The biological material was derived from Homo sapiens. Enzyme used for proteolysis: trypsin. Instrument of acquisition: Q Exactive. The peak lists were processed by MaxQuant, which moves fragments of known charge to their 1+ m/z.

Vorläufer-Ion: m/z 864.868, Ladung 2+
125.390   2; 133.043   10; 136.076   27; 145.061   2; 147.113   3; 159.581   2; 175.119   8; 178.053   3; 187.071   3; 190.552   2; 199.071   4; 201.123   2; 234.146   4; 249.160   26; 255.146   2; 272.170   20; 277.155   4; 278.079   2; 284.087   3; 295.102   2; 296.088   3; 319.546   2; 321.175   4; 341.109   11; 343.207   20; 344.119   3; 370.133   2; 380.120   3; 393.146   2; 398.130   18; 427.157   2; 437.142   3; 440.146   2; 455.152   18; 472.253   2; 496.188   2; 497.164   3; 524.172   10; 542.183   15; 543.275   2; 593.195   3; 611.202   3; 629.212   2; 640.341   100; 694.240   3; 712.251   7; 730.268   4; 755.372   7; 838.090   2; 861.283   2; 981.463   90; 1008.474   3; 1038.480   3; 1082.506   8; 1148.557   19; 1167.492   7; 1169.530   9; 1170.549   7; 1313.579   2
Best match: EDGGGGSSTPEDPAEAPR (confidence 99%)
PTMs: none; Chemical formula: C68H105N21O32; Calculated mass: 1727.7235 Da; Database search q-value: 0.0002; Precursor neutral mass: 1727.721 Da; Peptide ends: one end was not made by the enzyme
Fragment matches: int(GS) 145.06, y1 175.12, y2-NH3 255.15, y2 272.17, b3-H2O 284.09, b4-H2O 341.11, y3 343.21, b5-H2O 398.13, b6-H2O 455.15, y4 472.25, b7-H2O 542.18, b8-H2O 629.21, y6 640.34, b9-H2O 730.27, y7 755.37, y9 981.46, y10 1082.51, y11 1169.53, y13 1313.58